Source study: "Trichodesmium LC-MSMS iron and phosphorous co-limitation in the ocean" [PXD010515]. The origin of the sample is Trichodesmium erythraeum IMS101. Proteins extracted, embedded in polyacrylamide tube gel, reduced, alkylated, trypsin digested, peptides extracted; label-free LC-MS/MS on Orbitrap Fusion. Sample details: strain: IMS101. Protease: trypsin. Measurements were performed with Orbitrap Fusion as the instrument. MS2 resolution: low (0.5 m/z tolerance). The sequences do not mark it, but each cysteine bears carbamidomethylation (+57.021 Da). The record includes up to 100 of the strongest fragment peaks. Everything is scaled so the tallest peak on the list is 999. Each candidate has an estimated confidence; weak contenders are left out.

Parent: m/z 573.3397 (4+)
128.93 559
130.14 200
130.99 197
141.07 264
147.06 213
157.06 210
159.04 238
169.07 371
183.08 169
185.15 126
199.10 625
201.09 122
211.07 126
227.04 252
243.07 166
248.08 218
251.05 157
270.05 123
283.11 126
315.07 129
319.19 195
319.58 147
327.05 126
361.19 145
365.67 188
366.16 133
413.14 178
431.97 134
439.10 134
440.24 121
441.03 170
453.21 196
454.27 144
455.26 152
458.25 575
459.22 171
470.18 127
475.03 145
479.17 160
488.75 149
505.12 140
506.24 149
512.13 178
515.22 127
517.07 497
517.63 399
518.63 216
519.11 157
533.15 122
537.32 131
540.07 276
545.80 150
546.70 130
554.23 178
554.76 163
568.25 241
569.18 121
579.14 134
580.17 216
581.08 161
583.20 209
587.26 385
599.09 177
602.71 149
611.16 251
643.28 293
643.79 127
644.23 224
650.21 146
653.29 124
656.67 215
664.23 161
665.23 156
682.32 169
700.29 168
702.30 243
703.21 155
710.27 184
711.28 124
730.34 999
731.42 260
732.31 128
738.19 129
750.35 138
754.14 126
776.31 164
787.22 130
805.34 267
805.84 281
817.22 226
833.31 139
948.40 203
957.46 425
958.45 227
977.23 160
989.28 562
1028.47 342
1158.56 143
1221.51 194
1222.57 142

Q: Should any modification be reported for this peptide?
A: Nope.

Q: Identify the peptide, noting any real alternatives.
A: ILPATGKPIIEEAGGISGKPLTK [99%]

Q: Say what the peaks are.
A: 128.93 y1-H2O+, 147.06 y1+, 199.10 a2+, 227.04 b2+, 248.08 y2+, 361.19 y3+, 458.25 y4+, 459.22 y4+ 13C, 568.25 y5-H2O+, 569.18 y5-H2O+ 13C, 579.14 y12++, 643.28 y6+, 643.79 y13++, 653.29 a7+, 700.29 y14++, 730.34 y7+, 731.42 y7+ 13C, 750.35 a8+, 805.84 y16++, 948.40 y19++, 957.46 y10+, 958.45 y10+ 13C, 1028.47 y11+

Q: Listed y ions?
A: y1, y2, y3, y4, y6, y7, y10, y11, y12, y13, y14, y16 and y19.

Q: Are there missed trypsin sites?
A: Zero missed sites.